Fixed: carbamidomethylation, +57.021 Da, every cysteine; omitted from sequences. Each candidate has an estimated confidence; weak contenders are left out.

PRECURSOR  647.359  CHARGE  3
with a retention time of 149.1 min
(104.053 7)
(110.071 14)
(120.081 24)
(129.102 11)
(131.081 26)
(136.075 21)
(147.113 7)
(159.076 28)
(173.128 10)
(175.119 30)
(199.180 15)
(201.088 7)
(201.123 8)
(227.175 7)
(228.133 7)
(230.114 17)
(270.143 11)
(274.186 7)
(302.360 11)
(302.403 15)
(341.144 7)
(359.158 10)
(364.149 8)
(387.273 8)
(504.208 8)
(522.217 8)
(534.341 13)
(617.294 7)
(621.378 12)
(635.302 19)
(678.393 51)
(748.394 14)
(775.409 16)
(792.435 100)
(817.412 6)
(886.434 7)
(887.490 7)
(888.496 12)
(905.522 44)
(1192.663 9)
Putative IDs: {"SAAEYLLSSLINGSFLVR": "90%"}
PTMs: none; Formula: C88H142N22O27; Calculated mass: 1939.0415 Da; Share of listed intensity explained: 86%; Observed mass: 1939.055 Da; Order not fixed by the main ion series: S1-A2, S8-L10
Fragment matches: y7 at 792.435; y6 at 678.393; y8 at 905.522; y1 at 175.119; b2 at 159.076; a2 at 131.081; Imm-F at 120.081; Imm-Y at 136.075; b6 at 635.302; b3 at 230.114; y7-NH3 at 775.409; internal LL-CO at 199.180; b7 at 748.394; y4 at 534.341; y8-NH3 at 888.496; y5 at 621.378; b4 at 359.158; internal LS-CO at 173.128; y11 at 1192.663; internal LS at 201.123; b5 at 522.217; y3 at 387.273; b5-H2O at 504.208; internal AEY at 364.149; internal IN at 228.133; internal LL at 227.175; b6-H2O at 617.294; internal AE at 201.088; b4-H2O at 341.144; y2 at 274.186; b8-H2O at 817.412

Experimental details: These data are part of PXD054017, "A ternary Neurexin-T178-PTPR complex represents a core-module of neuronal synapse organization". Species listed for the study: Mus musculus and Rattus norvegicus. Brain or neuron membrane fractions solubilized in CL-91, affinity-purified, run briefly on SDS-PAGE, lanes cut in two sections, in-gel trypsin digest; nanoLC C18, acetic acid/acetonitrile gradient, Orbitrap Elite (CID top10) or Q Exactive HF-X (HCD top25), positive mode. Sample conditions: material: brain membrane fraction; treatment: none (input membranes); method: Q Exactive HF-X, HCD top25. The peptides come from proteins digested with trypsin. Fragmented using HCD.